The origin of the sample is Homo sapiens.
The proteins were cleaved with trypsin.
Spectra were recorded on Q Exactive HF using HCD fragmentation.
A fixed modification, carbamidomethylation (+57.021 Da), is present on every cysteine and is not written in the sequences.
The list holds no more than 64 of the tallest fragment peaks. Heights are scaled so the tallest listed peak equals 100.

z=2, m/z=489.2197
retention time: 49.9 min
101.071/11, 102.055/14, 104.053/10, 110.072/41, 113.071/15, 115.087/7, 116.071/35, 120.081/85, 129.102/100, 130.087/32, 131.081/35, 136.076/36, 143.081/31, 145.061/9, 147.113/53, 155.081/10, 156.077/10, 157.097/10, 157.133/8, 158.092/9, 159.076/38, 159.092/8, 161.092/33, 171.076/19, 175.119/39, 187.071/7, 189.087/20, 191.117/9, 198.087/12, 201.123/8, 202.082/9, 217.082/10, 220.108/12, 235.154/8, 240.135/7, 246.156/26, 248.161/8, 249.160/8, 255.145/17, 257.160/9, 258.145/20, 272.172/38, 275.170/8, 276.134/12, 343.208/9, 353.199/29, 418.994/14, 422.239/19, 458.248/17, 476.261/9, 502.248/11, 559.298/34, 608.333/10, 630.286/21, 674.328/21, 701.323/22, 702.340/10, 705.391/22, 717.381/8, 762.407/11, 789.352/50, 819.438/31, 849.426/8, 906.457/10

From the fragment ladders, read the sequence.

Precursor record: m/z 489.2197 | charge 2+ | neutral mass 976.425 Da.

Here is the y series, read from the C-terminus and starting from water plus a proton (19.018):
y1 175.119: +156.101 = R
y2 272.172: +97.053 = P
y3 458.248: +186.076 = W
y4 559.298: +101.050 = T
y5 674.328: +115.030 = D
y6 789.352: +115.024 = D
Remainder from the last y ion to MH+: 188.08 = a gap that fits G + M, or S + T (order open)

That gives [188.08]DDTWPR; these steps do not settle the rest.

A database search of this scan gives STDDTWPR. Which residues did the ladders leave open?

188.08 = ST (calculated 188.080)
The whole peptide comes to 976.425 Da, against 976.425 measured.

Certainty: 99%
Explained peaks: 175.12 [y1], 272.17 [y2], 458.25 [y3], 559.30 [y4], 674.33 [y5], 789.35 [y6], 189.09 [b2], 158.09 [y1-NH3], 255.15 [y2-NH3], 171.08 [b2-H2O], 161.09 [a2], 159.09 [imm(W)]